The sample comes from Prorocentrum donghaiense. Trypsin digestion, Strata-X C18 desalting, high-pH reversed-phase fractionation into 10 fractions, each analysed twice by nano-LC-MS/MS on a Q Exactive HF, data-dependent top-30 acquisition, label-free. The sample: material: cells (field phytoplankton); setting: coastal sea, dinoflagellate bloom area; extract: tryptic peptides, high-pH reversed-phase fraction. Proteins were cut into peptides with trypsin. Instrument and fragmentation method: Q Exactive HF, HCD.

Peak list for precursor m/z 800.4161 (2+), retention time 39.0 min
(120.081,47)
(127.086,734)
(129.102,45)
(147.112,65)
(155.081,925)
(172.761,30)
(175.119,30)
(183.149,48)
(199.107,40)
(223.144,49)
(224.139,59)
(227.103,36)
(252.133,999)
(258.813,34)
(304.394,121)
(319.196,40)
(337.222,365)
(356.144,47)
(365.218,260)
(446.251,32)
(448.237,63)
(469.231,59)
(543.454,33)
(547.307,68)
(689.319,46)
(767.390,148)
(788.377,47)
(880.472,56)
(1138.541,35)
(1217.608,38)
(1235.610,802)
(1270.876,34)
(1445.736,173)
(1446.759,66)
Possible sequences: {"GPPLPEELGYVE(me)SAK": "tentative"}
Observed mass: 1598.818 Da
Marked peaks:
147.112: y1
448.237: y4
547.307: y5
767.390: y7
880.472: y8
1235.610: y11
1445.736: y13
155.081: b2
252.133: b3
365.218: b4
129.102: y1-H2O
1217.608: y11-H2O
127.086: a2
224.139: a3
337.222: a4
199.107: int. PE-CO
227.103: int. PE
356.144: int. PEE
469.231: int. LPEE